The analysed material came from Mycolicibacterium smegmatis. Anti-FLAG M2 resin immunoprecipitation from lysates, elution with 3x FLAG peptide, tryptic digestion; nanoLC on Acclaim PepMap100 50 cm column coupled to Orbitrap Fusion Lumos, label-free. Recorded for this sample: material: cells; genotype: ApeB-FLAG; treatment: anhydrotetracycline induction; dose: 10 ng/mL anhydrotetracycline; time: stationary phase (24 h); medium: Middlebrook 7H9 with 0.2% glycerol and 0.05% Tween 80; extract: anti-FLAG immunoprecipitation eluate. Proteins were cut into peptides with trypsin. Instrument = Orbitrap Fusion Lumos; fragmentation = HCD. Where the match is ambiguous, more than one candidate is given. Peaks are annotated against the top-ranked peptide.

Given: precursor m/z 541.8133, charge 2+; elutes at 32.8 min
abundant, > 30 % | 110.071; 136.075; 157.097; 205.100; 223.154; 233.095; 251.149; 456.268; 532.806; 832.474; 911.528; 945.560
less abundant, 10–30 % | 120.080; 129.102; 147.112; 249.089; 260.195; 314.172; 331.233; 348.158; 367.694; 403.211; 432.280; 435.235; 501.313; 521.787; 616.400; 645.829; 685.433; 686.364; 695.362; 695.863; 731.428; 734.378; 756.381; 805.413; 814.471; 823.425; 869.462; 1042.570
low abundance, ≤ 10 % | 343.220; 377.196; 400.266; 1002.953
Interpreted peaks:
- y1, 147.112
- y2, 260.195
- y3, 331.233
- y4, 432.280
- y6, 616.400
- y7, 731.428
- y8, 832.474
- y9, 945.560
- b2, 251.149
- b8, 823.425
- y1-H2O, 129.102
- y8-H2O, 814.471
- b7-H2O, 734.378
- b7-H2O++, 367.694
- b8-H2O, 805.413
- b8-H2O++, 403.211
- a2, 223.154
- prec-H2O++, 532.806
- immonium H, 110.071
Sequence: HLTDALTALK (prob. 0.99)
PTMs: none
Chemical formula: C48H83N13O15
Mass error: -1.0 ppm
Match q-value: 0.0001
Taxon: Mycolicibacterium smegmatis
Precursor neutral mass: 1081.612 Da
Residues whose order the peaks leave open: A5-L6
Likely interfering peptide: TMVTM(ox)MPEALTKPR/3 at m/z 541.27, with b2 233.095, y3 400.266, y4 501.313, y6 685.433, y8 911.528, y9 1042.570